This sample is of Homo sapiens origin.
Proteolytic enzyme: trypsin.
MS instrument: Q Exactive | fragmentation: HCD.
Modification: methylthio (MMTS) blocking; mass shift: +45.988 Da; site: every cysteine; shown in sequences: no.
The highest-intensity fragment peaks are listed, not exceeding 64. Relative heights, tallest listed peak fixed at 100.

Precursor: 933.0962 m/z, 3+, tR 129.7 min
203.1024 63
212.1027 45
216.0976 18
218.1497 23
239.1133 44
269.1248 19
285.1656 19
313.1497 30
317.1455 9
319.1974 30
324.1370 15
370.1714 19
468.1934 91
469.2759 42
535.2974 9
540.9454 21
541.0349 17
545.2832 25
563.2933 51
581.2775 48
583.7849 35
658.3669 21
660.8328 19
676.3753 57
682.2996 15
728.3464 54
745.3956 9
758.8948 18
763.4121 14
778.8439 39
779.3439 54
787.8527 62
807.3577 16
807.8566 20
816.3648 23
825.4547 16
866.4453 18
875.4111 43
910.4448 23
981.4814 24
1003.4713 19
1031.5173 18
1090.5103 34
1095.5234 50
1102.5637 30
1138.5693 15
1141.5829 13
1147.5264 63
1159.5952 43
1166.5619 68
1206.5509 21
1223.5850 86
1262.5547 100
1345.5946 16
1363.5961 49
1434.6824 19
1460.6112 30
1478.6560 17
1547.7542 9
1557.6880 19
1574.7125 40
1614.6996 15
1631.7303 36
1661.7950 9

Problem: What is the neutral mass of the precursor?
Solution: (m/z − 1.00728) × 3 = 2796.267 Da.

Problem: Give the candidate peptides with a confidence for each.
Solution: HTGPGILSM(ox)ANAGPNTN(deam)GSQFFICTAK
Match confidence: 99%

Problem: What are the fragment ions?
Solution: y2 (218.1497), y3 (319.1974), y4 (468.1934), y5 (581.2775), y6 (728.3464), y7 (875.4111), y8 (1003.4713), y9 (1090.5103), y10 (1147.5264), y11 (1262.5547), y12 (1363.5961), y12++ (682.2996), y14 (1574.7125), y14++ (787.8527), y15 (1631.7303), y15++ (816.3648), b2 (239.1133), b6 (563.2933), b7 (676.3753), b8 (763.4121), b9 (910.4448), b10 (981.4814), b11 (1095.5234), b12 (1166.5619), b12++ (583.7849), b13 (1223.5850), b15 (1434.6824), y12-H2O (1345.5946), y13-NH3 (1460.6112), y14-H2O++ (778.8439), y14-NH3++ (779.3439), y15-NH3 (1614.6996), y15-H2O++ (807.3577), y15-NH3++ (807.8566), b6-H2O (545.2832), b7-H2O (658.3669), b8-H2O (745.3956), b12-CH4SO (1102.5637), b13-NH3 (1206.5509), a6 (535.2974), a12 (1138.5693), PN internal (212.1027), NT internal (216.0976), GPN internal (269.1248), PNT internal (313.1497), GPNT internal (370.1714)